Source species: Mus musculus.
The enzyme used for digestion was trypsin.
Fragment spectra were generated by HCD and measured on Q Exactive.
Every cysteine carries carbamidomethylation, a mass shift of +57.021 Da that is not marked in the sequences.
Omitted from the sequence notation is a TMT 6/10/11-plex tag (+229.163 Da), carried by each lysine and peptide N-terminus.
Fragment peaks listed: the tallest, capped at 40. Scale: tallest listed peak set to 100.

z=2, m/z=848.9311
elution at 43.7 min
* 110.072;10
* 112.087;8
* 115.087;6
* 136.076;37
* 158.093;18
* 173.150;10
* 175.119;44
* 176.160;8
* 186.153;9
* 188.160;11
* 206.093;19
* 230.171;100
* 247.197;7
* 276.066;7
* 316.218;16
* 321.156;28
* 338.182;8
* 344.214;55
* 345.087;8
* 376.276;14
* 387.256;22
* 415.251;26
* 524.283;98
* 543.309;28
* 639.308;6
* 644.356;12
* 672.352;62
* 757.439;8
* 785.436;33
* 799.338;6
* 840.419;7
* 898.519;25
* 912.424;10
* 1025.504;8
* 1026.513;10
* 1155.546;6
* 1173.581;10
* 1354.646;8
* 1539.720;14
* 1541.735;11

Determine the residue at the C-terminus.
Arginine [R].

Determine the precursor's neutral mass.
It is 1695.848 Da, since (m/z − 1.00728) × 2 gives that value.

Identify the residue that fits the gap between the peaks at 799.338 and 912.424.
Spacing 113.086 -> leucine or isoleucine (L/I), residue mass 113.084.

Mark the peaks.
175.119 is y1 +R; 338.182 is y2 +Y; 524.283 is y4 +SV; 639.308 is y5 +D; 799.338 is y6 +C; 912.424 is y7 +L; 1025.504 is y8 +I; 344.214 is b1 +N; 415.251 is b2 +A; 543.309 is b3 +Q; 672.352 is b4 +E; 785.436 is b5 +I; 898.519 is b6 +L; 1173.581 is b8 +CD; 158.093 is y1-NH3; 321.156 is y2-NH3; 316.218 is a1; 387.256 is a2; 644.356 is a4; 757.439 is a5; 840.419 is prec-NH3²⁺; 276.066 is int CD; 112.087 is immonium R-NH3; 136.076 is immonium Y; 230.171 is tag ion

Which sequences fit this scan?
  NAQEILCDSVYR 99%

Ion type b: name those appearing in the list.
b1, b2, b3, b4, b5, b6 and b8.